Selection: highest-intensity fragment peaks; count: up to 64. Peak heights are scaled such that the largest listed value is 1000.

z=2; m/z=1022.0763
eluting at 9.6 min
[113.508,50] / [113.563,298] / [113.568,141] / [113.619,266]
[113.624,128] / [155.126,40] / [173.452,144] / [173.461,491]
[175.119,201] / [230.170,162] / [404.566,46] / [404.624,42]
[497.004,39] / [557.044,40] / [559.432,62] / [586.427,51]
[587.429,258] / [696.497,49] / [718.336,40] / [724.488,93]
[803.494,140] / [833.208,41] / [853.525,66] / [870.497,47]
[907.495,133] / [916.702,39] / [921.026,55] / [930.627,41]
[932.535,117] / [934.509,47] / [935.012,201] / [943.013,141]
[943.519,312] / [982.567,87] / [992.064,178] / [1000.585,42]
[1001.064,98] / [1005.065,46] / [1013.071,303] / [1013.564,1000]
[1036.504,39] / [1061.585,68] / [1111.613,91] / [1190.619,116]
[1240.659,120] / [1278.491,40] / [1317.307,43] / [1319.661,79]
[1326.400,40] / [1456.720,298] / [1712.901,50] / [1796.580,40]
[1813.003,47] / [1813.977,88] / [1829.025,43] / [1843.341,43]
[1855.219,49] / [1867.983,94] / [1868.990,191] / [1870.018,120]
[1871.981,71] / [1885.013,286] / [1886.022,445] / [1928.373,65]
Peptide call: [+229.1629]-K[+229.1629]HEEEEAK[+229.1629]AER
Conf.: 99%
Also possible: none in contention
Modifications: a TMT 6/10/11-plex tag on the N-terminus, a TMT 6/10/11-plex tag on K1 and a TMT 6/10/11-plex tag on K8
Elemental formula: C79[13C]12H150N21[15N]3O28
Calculated monoisotopic mass: 2042.1365 Da
Matched intensity: 43%
Backbone bonds with an ion: 8 of 10
Organism: Homo sapiens
Ions assigned:
[113.508,50] <?> / [113.563,298] <?> / [113.568,141] <?> / [113.619,266] <?>
[113.624,128] <?> / [155.126,40] <?> / [173.452,144] <?> / [173.461,491] <?>
[175.119,201] <y1> / [230.170,162] <tag ion> / [404.566,46] <?> / [404.624,42] <?>
[497.004,39] <?> / [557.044,40] <?> / [559.432,62] <a1> / [586.427,51] <?>
[587.429,258] <b1> / [696.497,49] <a2> / [718.336,40] <?> / [724.488,93] <b2>
[803.494,140] <y5> / [833.208,41] <?> / [853.525,66] <b3> / [870.497,47] <b9 2+>
[907.495,133] <?> / [916.702,39] <?> / [921.026,55] <?> / [930.627,41] <?>
[932.535,117] <y6> / [934.509,47] <?> / [935.012,201] <b10 2+> / [943.013,141] <?>
[943.519,312] <?> / [982.567,87] <b4> / [992.064,178] <?> / [1000.585,42] <?>
[1001.064,98] <?> / [1005.065,46] <?> / [1013.071,303] <p-H2O 2+> / [1013.564,1000] <p-NH3 2+>
[1036.504,39] <?> / [1061.585,68] <y7> / [1111.613,91] <b5> / [1190.619,116] <y8>
[1240.659,120] <b6> / [1278.491,40] <?> / [1317.307,43] <?> / [1319.661,79] <y9>
[1326.400,40] <?> / [1456.720,298] <y10> / [1712.901,50] <?> / [1796.580,40] <?>
[1813.003,47] <?> / [1813.977,88] <?> / [1829.025,43] <?> / [1843.341,43] <?>
[1855.219,49] <?> / [1867.983,94] <?> / [1868.990,191] <?> / [1870.018,120] <?>
[1871.981,71] <?> / [1885.013,286] <?> / [1886.022,445] <?> / [1928.373,65] <?>

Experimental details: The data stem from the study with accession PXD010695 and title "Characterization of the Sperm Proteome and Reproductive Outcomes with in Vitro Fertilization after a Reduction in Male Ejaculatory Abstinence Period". Organism of origin: Homo sapiens. Experimental condition: material: sperm from semen; clinical group: normal. Cleavage enzyme: trypsin. Recorded with HCD fragmentation (instrument: Orbitrap Fusion).